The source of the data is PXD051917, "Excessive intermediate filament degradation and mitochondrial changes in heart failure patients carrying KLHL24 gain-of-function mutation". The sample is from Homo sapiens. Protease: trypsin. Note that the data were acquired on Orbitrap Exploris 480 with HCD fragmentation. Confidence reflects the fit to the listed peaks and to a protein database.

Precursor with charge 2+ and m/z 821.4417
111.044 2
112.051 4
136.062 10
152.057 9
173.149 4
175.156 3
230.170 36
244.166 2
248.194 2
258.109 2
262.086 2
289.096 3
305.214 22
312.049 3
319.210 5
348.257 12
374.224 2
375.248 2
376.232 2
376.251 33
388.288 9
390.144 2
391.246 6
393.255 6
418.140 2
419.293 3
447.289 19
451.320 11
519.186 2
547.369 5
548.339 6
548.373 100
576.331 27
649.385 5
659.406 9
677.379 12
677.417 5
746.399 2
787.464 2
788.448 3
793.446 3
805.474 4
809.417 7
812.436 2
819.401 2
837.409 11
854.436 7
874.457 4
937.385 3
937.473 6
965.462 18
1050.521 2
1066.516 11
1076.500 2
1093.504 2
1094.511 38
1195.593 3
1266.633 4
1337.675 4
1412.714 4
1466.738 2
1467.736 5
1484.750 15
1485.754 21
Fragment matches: y1 +K[TMTpro] at 451.320, y2 +P at 548.373, y3 +E at 677.417, y4 +Q at 805.474, y7 +ETC[Carbamidomethyl] at 1195.593, y8 +A at 1266.633, b1 +[TMTpro]-A at 376.251, b2 +A at 447.289, b3 +E at 576.331, b4 +T at 677.379, b5 +C[Carbamidomethyl] at 837.409, b6 +Q at 965.462, b7 +E at 1094.511, y3-H2O at 659.406, y4-H2O at 787.464, y4-NH3 at 788.448, b5-H2O at 819.401, b7-H2O at 1076.500, a1 at 348.257, a2 at 419.293, a3 at 548.339, a4 at 649.385, a5 at 809.417, a6 at 937.473, a7 at 1066.516, p-H2O(2+) at 812.436, int QE at 258.109, int TC[Carbamidomethyl] at 262.086, int C[Carbamidomethyl]Q at 289.096, int TC[Carbamidomethyl]Q at 390.144, int C[Carbamidomethyl]QE at 418.140, int ETC[Carbamidomethyl]Q at 519.186, tag ion at 305.214
Peptide: [TMTpro]-AAETC[Carbamidomethyl]QEPK[TMTpro] (prob. 99%)
Formula: C57[13C]14H118N14[15N]4O23S; Monoisotopic mass: 1640.8689 Da; Precursor mass error: -0.0 ppm; Bond coverage: 8 of 8; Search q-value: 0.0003; Protein match: NADH dehydrogenase [ubiquinone] 1 alpha subcomplex assembly factor 4 (NDUFAF4, Q9P032); Organism: Homo sapiens; Measured neutral mass: 1640.869 Da; Residues whose order the peaks leave open: none